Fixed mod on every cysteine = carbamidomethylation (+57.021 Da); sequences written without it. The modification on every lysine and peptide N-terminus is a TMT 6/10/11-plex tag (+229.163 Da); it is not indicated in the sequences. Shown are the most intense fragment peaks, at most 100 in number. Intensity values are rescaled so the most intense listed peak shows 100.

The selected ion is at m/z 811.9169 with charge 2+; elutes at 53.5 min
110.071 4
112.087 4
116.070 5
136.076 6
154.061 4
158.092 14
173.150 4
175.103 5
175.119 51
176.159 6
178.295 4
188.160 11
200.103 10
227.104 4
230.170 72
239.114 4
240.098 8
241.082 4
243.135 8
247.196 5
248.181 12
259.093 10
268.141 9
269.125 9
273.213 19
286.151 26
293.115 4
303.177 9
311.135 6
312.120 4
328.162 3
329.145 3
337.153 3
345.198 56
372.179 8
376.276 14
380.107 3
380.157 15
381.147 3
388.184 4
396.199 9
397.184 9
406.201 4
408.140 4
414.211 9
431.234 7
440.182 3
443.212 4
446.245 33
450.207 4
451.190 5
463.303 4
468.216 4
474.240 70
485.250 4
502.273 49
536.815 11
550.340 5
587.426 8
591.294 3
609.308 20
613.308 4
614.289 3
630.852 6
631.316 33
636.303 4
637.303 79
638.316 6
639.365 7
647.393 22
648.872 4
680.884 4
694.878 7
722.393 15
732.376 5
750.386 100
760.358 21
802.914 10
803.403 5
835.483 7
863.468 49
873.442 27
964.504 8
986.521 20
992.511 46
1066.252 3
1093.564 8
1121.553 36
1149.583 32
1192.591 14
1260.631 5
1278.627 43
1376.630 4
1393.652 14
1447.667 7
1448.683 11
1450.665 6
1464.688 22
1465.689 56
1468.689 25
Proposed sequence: DEYLLEEAQQR
Chance of being right: 0.99
PTMs: only the fixed ones | Elemental formula: C67[13C]4H112N17[15N]O25 | Monoisotopic mass: 1621.8151 Da | Mass error: +2.6 ppm | Bond coverage: 10 of 10 | From protein: Protein Shroom2 (Shroom2, A2ALU4) | Species: Mus musculus | Observed mass: 1621.819 Da | Order taken from the database: none
Peak assignments:
y1 175.12
y2 303.18
y3 431.23
y4 502.27
y5 631.32
y6 760.36
y7 873.44
y8 986.52
y9 1149.58
y10 1278.63
b1 345.20
b2 474.24
b3 637.30
b4 750.39
b5 863.47
b6 992.51
b7 1121.55
b8 1192.59
y1-NH3 158.09
y2-NH3 286.15
y3-NH3 414.21
y4-NH3 485.25
y5-H2O 613.31
y5-NH3 614.29
y10-H2O 1260.63
b4-H2O 732.38
a2 446.25
a3 609.31
a4 722.39
a7 1093.56
prec-H2O^2+ 802.91
prec-NH3^2+ 803.40
internal AQ 200.10
internal EE-H2O 241.08
internal LE 243.14
internal EE 259.09
internal EY 293.12
internal EAQ-H2O 311.14
internal AQQ 328.16
internal EAQ 329.15
internal LEE 372.18
internal LEEA 443.21
imm(R-NH3) 112.09
imm(Y) 136.08
whole tag 230.17

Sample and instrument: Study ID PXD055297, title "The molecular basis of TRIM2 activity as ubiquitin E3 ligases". The study covers Homo sapiens and Mus musculus. Experimental condition: method: TMT isobaric labelling, high pH reversed-phase fractionation, nanoLC-MS/MS DDA; fraction: fraction 3. Proteins were subjected to digestion with trypsin. Fragmentation mode: HCD.